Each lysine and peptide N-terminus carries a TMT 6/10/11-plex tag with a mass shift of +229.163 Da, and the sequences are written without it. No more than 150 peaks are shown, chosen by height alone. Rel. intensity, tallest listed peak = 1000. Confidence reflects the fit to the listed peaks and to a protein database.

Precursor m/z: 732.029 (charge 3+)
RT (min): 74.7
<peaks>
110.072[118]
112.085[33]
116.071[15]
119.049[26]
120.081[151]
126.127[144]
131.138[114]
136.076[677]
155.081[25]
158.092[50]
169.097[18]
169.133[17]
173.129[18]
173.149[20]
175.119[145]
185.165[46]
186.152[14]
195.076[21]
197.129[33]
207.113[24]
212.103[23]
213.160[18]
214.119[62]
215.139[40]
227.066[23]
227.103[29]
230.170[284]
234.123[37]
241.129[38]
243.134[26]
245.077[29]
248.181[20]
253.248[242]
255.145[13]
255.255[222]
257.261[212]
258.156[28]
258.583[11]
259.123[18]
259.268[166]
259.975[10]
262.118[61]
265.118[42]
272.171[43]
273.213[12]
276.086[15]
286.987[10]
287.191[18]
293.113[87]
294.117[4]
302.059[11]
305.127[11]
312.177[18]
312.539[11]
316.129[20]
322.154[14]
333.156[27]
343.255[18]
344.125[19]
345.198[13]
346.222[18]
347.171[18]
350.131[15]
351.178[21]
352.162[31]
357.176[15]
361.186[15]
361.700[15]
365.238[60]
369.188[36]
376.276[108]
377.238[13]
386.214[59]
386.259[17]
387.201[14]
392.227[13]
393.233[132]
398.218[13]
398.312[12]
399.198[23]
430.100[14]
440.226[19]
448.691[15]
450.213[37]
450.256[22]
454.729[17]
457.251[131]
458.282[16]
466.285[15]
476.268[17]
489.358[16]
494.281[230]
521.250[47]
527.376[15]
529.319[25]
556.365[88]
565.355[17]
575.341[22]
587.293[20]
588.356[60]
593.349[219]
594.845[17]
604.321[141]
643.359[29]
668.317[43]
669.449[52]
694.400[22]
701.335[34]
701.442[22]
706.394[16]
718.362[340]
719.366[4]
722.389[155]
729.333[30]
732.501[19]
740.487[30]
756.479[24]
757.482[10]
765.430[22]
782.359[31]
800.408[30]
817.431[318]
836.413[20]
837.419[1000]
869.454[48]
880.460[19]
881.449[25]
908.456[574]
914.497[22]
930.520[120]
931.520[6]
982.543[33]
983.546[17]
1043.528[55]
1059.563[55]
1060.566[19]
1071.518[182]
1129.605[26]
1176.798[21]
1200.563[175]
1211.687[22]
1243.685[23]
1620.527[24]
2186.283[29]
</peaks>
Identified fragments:
175.119 → y1 +R
322.154 → y2 +M[+15.9949]
450.213 → y3 +Q
521.250 → y4 +A
668.317 → y5 +F
782.359 → y6 +N
393.233 → b1 +Y
494.281 → b2 +T
593.349 → b3 +V
722.389 → b4 +E
837.419 → b5 +D
908.456 → b6 +A
1071.518 → b7 +Y
1200.563 → b8 +E
158.092 → y1-17
258.156 → y2-64
305.127 → y2-17
386.214 → y3-64
457.251 → y4-64
604.321 → y5-64
718.362 → y6-64
817.431 → y7-64
930.520 → y8-64
1059.563 → y9-64
476.268 → b2-18
575.341 → b3-18
365.238 → a1
466.285 → a2
565.355 → a3
694.400 → a4
880.460 → a6
1043.528 → a7
185.165 → internal IV-28
213.160 → internal IV
214.119 → internal VN
215.139 → internal EI-28
227.066 → internal ED-18
234.123 → internal NF-28
243.134 → internal EI
245.077 → internal ED
262.118 → internal NF
265.118 → internal YE-28
293.113 → internal YE
333.156 → internal NFA
347.171 → internal FAQ
361.186 → internal VNF
120.081 → imm. F
136.076 → imm. Y
230.170 → cleaved tag
126.127 → tag reporter
131.138 → tag reporter
294.117 → internal YE M+1
719.366 → y6-64 M+1
931.520 → y8-64 M+1
1060.566 → y9-64 M+1
Assignment: YTVEDAYEIVNFAQM[+15.9949]R - 99%
Chemical formula: C95[13C]4H149N22[15N]O31S | Calculated mass: 2193.0615 Da | Matched intensity: 69% | Cleavages seen: 14 of 15 | Protein match: Beta-hexosaminidase (KIW84_035628, A0A9D5B6X5) | Taxon: Pisum sativum | Neutral mass: 2193.065 Da | Residues whose order the peaks leave open: I9-V10
Apparently also in the isolation window: LDGQPELFIHIIPDK, 3+, precursor 731.76. Ions: y1 376.276, b2 458.282, y3 588.356, b4 643.359, y4 701.442, b6 869.454, b7 982.543, b8 1129.605

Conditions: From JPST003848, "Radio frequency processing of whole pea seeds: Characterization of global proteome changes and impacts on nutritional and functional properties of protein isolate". The material is from Lathyrus oleraceus subsp. oleraceus. Yellow pea seeds were treated with radio frequency processing and the protein isolate was analysed by TMT-labelled global proteomics. Runs are fractions of two TMT plexes; the mixed conditions are labelled within each run. Proteolysis: trypsin. Instrument: Q Exactive.